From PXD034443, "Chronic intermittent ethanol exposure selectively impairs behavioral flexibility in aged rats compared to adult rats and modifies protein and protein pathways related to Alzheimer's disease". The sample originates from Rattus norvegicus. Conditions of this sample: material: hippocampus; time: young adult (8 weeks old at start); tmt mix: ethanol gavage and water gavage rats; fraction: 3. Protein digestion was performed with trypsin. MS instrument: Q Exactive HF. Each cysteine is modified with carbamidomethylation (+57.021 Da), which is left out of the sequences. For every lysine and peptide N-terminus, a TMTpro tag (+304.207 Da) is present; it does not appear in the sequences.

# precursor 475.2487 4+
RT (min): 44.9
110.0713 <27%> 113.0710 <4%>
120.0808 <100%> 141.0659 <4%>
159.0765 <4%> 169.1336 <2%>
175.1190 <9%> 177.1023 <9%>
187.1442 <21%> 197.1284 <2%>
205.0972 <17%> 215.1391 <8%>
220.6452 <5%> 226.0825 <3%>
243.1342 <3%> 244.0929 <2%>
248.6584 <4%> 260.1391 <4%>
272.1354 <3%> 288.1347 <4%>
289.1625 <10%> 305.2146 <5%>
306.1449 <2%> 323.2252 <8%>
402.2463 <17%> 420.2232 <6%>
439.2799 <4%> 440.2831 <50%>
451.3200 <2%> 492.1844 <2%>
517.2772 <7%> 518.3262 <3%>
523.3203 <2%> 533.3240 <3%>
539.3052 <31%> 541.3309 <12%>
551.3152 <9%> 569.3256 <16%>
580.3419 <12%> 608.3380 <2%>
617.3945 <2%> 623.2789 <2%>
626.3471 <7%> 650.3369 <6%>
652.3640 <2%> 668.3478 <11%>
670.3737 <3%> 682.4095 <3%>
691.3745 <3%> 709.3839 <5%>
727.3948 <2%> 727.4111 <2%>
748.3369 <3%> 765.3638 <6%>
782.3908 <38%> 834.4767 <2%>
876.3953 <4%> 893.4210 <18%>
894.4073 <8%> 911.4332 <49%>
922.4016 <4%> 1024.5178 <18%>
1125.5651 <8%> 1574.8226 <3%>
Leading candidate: FGTYTLENEHLNR (prob. 0.99)
Modified residues: only the fixed ones | Molecular formula: C78[13C]7H129N21[15N]2O26 | Monoisotopic mass: 1896.9655 Da | Precursor mass error: +0.1 ppm | Explained intensity: 63% | Bonds covered: 9 of 12 | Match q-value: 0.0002 | Neutral mass: 1896.966 Da | Stretches of unproven order: F1-Y4
Fragment matches:
imm H 110.0713
imm F 120.0808
int GT-H2O 141.0659
int GT 159.0765
y1+ 175.1190
int TL-CO 187.1442
int TL-H2O 197.1284
int TL 215.1391
int EN-H2O 226.0825
int LE 243.1342
int EN 244.0929
y2-NH3+ 272.1354
y2+ 289.1625
whole tag 305.2146
y3+ 402.2463
y4+ 539.3052
y5-H2O+ 650.3369
y5+ 668.3478
y6-NH3+ 765.3638
y6+ 782.3908
y7-H2O+ 893.4210
y7-NH3+ 894.4073
y7+ 911.4332
y8+ 1024.5178
y9+ 1125.5651